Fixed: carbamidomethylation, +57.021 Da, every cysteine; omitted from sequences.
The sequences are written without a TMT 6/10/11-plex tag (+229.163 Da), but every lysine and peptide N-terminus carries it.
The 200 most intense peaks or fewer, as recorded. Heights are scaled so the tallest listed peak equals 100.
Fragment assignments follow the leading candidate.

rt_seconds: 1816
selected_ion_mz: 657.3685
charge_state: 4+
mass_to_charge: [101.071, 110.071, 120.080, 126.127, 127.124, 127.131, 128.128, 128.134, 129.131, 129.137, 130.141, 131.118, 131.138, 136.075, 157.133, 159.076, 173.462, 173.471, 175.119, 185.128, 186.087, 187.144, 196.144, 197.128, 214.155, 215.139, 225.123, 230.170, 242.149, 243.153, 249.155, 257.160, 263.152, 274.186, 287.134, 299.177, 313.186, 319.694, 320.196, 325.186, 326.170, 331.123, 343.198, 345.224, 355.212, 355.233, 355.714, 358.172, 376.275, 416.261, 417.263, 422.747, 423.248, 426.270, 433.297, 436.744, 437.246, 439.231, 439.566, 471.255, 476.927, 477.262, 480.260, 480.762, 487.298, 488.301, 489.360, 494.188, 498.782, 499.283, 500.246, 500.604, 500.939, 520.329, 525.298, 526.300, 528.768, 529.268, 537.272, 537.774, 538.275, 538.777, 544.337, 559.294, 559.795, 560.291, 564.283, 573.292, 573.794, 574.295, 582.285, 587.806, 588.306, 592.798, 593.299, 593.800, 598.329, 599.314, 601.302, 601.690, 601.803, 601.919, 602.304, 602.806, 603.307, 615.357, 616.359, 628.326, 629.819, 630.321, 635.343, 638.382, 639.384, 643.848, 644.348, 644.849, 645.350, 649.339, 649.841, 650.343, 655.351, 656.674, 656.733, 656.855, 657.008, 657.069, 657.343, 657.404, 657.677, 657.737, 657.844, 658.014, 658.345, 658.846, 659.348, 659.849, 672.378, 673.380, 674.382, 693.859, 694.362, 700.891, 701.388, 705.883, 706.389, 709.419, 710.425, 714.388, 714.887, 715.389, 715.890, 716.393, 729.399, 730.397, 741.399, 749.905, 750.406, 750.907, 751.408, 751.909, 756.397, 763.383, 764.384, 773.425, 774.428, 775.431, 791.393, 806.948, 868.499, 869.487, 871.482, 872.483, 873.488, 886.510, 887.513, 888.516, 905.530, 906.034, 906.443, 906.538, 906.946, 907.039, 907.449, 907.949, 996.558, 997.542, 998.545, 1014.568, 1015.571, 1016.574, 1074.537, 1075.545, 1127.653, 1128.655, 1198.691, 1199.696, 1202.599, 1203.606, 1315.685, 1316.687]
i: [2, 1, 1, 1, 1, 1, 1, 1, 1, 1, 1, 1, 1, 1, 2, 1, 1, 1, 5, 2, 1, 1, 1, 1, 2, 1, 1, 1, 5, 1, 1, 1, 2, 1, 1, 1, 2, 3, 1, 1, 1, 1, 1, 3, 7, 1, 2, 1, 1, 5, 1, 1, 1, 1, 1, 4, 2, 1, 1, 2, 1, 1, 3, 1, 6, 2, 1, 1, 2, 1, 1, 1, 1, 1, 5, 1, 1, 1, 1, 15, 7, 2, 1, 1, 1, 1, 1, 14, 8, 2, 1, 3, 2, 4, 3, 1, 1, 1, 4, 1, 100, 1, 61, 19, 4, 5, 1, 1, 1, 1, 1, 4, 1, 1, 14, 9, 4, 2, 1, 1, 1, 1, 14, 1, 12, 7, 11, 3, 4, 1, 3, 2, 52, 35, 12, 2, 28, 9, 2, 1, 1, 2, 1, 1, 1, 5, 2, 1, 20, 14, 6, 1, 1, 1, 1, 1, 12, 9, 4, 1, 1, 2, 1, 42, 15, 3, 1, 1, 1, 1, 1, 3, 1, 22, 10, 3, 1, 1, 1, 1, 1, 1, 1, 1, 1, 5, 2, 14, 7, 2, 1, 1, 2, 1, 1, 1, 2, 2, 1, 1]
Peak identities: y1 175.12, y2 274.19, y3 345.22, y4 416.26, y5 487.30, y6 615.36, y7 672.38, y8 773.43, y9 886.51, y10 1014.57, y11 1127.65, y12 1198.69, b3 525.30, b3^2+ 263.15, b4 638.38, b4^2+ 319.69, b5 709.42, b5^2+ 355.21, b6 872.48, b6^2+ 436.74, b7^2+ 480.26, b8 1074.54, b8^2+ 537.77, b9^2+ 573.29, b10 1202.60, b10^2+ 601.80, b11 1315.69, b12^2+ 714.89, b13^2+ 750.41, b14^2+ 806.95, y2-NH3 257.16, y6-NH3 598.33, y7-NH3 655.35, y8-NH3 756.40, y9-H2O 868.50, y9-NH3 869.49, y10-H2O 996.56, y10-NH3 997.54, y10-H2O^2+ 498.78, b7-H2O^2+ 471.26, b8-H2O^2+ 528.77, b9-H2O^2+ 564.28, b10-H2O^2+ 592.80, b11-H2O^2+ 649.34, b12-H2O^2+ 705.88, b13-H2O^2+ 741.40, int LA-CO 157.13, int TG 159.08, int LA 185.13, int GQ 186.09, int IT-CO 187.14, int IT-H2O 197.13, int IQ-CO 214.16, int IT 215.14, int IQ 242.15, int TGQ 287.13, int AIQ 313.19, int QIT-H2O 325.19, int SDAG 331.12, int QIT 343.20, int IQI 355.23, int TGQA 358.17, int LAIQ 426.27, Q immonium 101.07, H immonium 110.07, Y immonium 136.08, whole tag 230.17, reporter ion 126.13, reporter ion 127.12, reporter ion 127.13, reporter ion 128.13, reporter ion 128.13, reporter ion 129.13, reporter ion 129.14, reporter ion 130.14, reporter ion 131.14, int IQ M+1 243.15, b4^2+ M+1 320.20, b5^2+ M+1 355.71, y4 M+1 417.26, b6^2+ M+1 437.25, b7^2+ M+1 480.76, y5 M+1 488.30, y10-H2O^2+ M+1 499.28, b3 M+1 526.30, b8-H2O^2+ M+1 529.27, b8^2+ M+1 538.28, b8^2+ M+2 538.78, b9^2+ M+1 573.79, b9^2+ M+2 574.30, b10-H2O^2+ M+1 593.30, b10-H2O^2+ M+2 593.80, b10^2+ M+1 602.30, b10^2+ M+2 602.81, b10^2+ M+3 603.31, y6 M+1 616.36, b4 M+1 639.38, b11-H2O^2+ M+1 649.84, b11-H2O^2+ M+2 650.34, y7 M+1 673.38, y7 M+2 674.38, b12-H2O^2+ M+1 706.39, b5 M+1 710.43, b12^2+ M+1 715.39, b12^2+ M+2 715.89, b12^2+ M+3 716.39, b13^2+ M+1 750.91, b13^2+ M+2 751.41, b13^2+ M+3 751.91, y8 M+1 774.43, y8 M+2 775.43, b6 M+1 873.49, y9 M+1 887.51, y9 M+2 888.52, y10-NH3 M+1 998.55, y10 M+1 1015.57, y10 M+2 1016.57, b8 M+1 1075.55, y11 M+1 1128.66, y12 M+1 1199.70, b10 M+1 1203.61, b11 M+1 1316.69
Candidates, best first:
1. ASHLAYSDAGLLAIQITGQAAAVR (prob. 99%)
Elemental formula: C113[13C]4H193N32[15N]O35
Calculated mass: 2625.4441 Da
Explained intensity: 72%
Source protein: Cytochrome b-c1 complex subunit 2, mitochondrial (CTHT_0007240, G0RYM7)
Protein's organism: Chaetomium thermophilum
Observed mass: 2625.445 Da
Order not shown by the fragments: A1-H3

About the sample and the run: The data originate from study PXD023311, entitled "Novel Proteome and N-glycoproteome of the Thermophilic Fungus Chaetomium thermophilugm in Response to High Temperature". Source organism: Thermochaetoides thermophila. The protease here was trypsin. Spectra from Q Exactive Plus, fragmentation method HCD.